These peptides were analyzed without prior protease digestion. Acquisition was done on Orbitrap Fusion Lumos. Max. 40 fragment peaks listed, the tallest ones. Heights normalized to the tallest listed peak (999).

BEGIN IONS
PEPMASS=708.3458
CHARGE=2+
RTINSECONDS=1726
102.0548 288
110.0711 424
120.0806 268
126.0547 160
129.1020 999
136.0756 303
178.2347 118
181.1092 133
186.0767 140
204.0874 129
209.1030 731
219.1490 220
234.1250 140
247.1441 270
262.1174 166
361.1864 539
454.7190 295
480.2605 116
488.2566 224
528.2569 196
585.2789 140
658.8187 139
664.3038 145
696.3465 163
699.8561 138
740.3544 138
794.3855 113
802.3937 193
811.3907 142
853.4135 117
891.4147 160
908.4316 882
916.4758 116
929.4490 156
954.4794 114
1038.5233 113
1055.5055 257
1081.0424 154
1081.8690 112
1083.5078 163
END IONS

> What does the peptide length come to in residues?
13 residues long.

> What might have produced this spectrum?
VFNFPAHDGAARN
Conf.: 99%

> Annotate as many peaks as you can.
  908.4316 y9
  209.1030 int AH
  361.1864 b3
  110.0711 H immonium
  454.7190 y9 2+
  247.1441 b2
  120.0806 F immonium
  1055.5055 y10
  488.2566 y5
  219.1490 a2
  528.2569 y10 2+
  262.1174 int FN
  891.4147 y9-NH3
  811.3907 y8
  585.2789 y11 2+
  234.1250 int FN-CO
  658.8187 y12 2+
  740.3544 y7
  181.1092 int AH-CO

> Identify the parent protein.
Uncharacterized protein LOC103513319 (LOC103513319, A0A1S3D806), residues 61 to 73.

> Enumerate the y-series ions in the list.
y5, y7, y8, y9, y10, y11 and y12.

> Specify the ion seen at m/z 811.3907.
The peak at m/z 811.3907 is the ion y8, which here means the last 8 residues (AHDGAARN), charge 1+.